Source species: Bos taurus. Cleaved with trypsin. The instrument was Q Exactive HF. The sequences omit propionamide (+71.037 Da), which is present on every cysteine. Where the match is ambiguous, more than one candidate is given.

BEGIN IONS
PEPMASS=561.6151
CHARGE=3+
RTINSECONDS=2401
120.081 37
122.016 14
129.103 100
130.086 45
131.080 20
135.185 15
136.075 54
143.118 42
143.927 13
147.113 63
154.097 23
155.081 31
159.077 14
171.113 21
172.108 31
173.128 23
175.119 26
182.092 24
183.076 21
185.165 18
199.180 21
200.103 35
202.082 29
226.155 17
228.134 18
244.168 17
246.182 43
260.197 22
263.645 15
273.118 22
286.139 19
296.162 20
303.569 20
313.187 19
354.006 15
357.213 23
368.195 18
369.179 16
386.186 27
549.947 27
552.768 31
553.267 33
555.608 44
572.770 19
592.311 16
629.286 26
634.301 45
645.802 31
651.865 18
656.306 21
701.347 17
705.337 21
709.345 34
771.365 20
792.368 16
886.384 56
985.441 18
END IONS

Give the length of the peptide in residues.
Number of residues: 16.

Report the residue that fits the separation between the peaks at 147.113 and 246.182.
For a gap of 99.069, the match is valine (V), with residue mass 99.068.

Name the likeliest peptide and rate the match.
  QALLNSAVDHGSDEVK, probability 0.99

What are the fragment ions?
147.11 y1, 246.18 y2, 634.30 y6, 771.37 y7, 386.19 y7++, 886.38 y8, 985.44 y9, 629.29 y12++, 200.10 b2, 313.19 b3, 129.10 y1-H2O, 130.09 y1-NH3, 357.21 y3-H2O, 182.09 b2-H2O, 183.08 b2-NH3, 296.16 b3-NH3, 645.80 b13-H2O++, 172.11 a2, 555.61 precursor-H2O+++, 273.12 int. NSA, 286.14 int. AVD

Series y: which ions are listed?
y1, y2, y6, y7, y8, y9 and y12.

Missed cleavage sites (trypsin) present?
Zero missed sites.

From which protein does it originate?
T-complex protein 1 subunit beta (CCT2, Q3ZBH0), residues 139 to 154.

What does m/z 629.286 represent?
m/z 629.286 corresponds to y12++, i.e. the last 12 residues (NSAVDHGSDEVK), charge 2+.